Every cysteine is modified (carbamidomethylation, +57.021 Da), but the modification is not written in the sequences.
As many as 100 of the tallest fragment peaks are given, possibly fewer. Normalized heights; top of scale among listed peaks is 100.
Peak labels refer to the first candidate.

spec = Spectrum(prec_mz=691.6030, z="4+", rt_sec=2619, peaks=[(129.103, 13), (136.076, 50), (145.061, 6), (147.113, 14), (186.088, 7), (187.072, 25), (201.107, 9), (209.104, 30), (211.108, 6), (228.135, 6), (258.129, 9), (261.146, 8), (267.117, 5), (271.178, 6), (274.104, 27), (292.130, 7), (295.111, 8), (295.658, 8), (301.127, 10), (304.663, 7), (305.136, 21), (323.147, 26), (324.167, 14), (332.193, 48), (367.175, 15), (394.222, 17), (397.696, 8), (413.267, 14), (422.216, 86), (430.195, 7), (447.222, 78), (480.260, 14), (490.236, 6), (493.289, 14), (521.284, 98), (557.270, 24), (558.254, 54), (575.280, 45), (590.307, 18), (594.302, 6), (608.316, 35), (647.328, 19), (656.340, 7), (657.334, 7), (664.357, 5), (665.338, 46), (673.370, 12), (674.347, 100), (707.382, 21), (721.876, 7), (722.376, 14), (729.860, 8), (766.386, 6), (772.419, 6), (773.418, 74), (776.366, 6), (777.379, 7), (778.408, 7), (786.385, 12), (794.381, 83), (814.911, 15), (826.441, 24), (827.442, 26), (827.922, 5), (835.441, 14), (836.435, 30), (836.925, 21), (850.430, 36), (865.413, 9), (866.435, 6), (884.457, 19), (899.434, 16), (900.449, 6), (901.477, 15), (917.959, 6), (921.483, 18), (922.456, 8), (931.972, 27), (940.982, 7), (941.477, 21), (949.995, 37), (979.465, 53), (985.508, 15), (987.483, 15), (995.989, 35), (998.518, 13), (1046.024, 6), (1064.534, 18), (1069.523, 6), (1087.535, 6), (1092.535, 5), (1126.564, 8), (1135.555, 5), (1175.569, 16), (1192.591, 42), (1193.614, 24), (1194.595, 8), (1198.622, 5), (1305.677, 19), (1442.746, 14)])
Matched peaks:
* 129.103 = y1-H2O
* 136.076 = imm. Y
* 145.061 = int. SG
* 147.113 = y1
* 186.088 = int. AN
* 187.072 = int. GE
* 209.104 = b2
* 228.135 = int. QV
* 261.146 = b5²⁺
* 274.104 = int. SGE
* 292.130 = int. YQ
* 295.658 = b6-H2O²⁺
* 304.663 = b6²⁺
* 305.136 = b3-H2O
* 323.147 = b3
* 324.167 = b7-H2O²⁺
* 332.193 = y3
* 367.175 = int. TQH
* 394.222 = a4
* 397.696 = b8²⁺
* 422.216 = b4
* 430.195 = y4-NH3
* 447.222 = y4
* 480.260 = int. ITQH
* 490.236 = b11²⁺
* 493.289 = a5
* 521.284 = b5
* 558.254 = y5-NH3
* 575.280 = y5
* 590.307 = b6-H2O
* 608.316 = b6
* 647.328 = b7-H2O
* 657.334 = y19³⁺
* 665.338 = b7
* 674.347 = y6
* 721.876 = y13²⁺
* 729.860 = b15²⁺
* 766.386 = a8
* 773.418 = y7
* 776.366 = b8-H2O
* 794.381 = b8
* 814.911 = b17²⁺
* 827.922 = y15-NH3²⁺
* 836.435 = y15²⁺
* 850.430 = b18²⁺
* 865.413 = b9
* 884.457 = y8-NH3
* 901.477 = y8
* 921.483 = y17²⁺
* 931.972 = b19²⁺
* 940.982 = y18-H2O²⁺
* 941.477 = y18-NH3²⁺
* 949.995 = y18²⁺
* 979.465 = b11
* 985.508 = y19²⁺
* 987.483 = b20-NH3²⁺
* 995.989 = b20²⁺
* 1064.534 = y9
* 1069.523 = y21-H2O²⁺
* 1092.535 = b12
* 1175.569 = b13-H2O
* 1192.591 = y11
* 1305.677 = y12
* 1442.746 = y13
ID: HANVVSGEAGGITQHIGAYQVVQN(deam)GQK
Estimated confidence: 0.99
Next best: none close
Modifications: deamidation on N24
Theoretical neutral mass: 2762.3736 Da
Matched intensity: 81%
Backbone bonds with an ion: 23 of 26
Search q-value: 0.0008
Source protein: Translation initiation factor IF-2 (infB, Q57AA0)
Residues: 481-507
Organism: Brucella abortus
Order not fixed by the main ion series: H1-A2, T13-Q14, G25-Q26

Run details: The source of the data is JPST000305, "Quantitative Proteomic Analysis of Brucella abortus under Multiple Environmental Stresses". In terms of species, the sample is from Brucella abortus. Experimental condition: strain: 104-M; material: cells. The peptides result from digestion with trypsin. What were the spectra measured on? Q Exactive.